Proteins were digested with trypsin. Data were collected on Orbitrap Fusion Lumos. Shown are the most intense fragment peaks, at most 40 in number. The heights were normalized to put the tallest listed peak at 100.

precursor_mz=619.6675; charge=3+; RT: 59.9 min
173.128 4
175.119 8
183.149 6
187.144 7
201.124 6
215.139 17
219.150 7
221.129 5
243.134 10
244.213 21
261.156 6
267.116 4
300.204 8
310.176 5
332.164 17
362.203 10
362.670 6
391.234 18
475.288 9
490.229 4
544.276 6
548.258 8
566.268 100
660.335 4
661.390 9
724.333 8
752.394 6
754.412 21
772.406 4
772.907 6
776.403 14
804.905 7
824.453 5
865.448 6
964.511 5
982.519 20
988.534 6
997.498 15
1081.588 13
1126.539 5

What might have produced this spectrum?
HTVGGNPLVGTYSVITNK [almost certain]

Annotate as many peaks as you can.
- 173.13: int. TV-CO
- 187.14: int. IT-CO
- 201.12: int. TV
- 215.14: int. IT
- 261.16: y(2)
- 332.16: b(7)^2
- 362.20: y(3)
- 475.29: y(4)
- 548.26: b(6)-H2O
- 566.27: b(6)
- 661.39: y(6)
- 776.40: b(8)
- 824.45: y(7)
- 964.51: y(9)-H2O
- 982.52: y(9)
- 1081.59: y(10)